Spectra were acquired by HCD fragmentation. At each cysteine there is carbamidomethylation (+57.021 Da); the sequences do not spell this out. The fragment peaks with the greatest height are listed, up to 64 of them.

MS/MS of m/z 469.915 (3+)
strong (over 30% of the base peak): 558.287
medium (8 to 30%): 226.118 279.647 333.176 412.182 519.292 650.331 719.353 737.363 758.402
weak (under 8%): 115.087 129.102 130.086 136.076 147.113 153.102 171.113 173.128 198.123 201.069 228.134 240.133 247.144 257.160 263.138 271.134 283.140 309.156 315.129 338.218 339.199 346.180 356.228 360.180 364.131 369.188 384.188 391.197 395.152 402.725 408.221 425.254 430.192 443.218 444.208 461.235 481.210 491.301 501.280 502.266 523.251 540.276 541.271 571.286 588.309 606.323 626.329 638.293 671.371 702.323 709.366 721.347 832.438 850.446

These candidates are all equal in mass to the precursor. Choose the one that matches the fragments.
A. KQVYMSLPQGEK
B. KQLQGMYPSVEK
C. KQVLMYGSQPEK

KQVYMSLPQGEK, labeled A. Count of matched b and y ions: 14 for A, 2 for B and 4 for C.

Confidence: confident
Interpreted peaks: {"129.102": "y1-H2O", "130.086": "y1-NH3", "136.076": "imm(Y)", "147.113": "y1", "198.123": "internal-PQ-CO", "226.118": "internal-PQ", "228.134": "internal-QV", "240.133": "b2-NH3", "257.160": "b2", "263.138": "internal-VY", "271.134": "y5-NH3++", "279.647": "y5++", "283.140": "internal-PQG", "315.129": "internal-QGE", "333.176": "y3", "338.218": "b3-H2O", "339.199": "b3-NH3", "356.228": "b3", "360.180": "b6-H2O++", "369.188": "b6++", "391.197": "internal-QVY", "412.182": "internal-PQGE", "444.208": "y4-NH3", "461.235": "y4", "481.210": "internal-VYMS", "501.280": "b4-H2O", "502.266": "b4-NH3", "519.292": "b4", "540.276": "y5-H2O", "558.287": "y5", "650.331": "b5", "671.371": "y6", "709.366": "a6", "719.353": "b6-H2O", "737.363": "b6", "758.402": "y7", "832.438": "b7-H2O", "850.446": "b7"}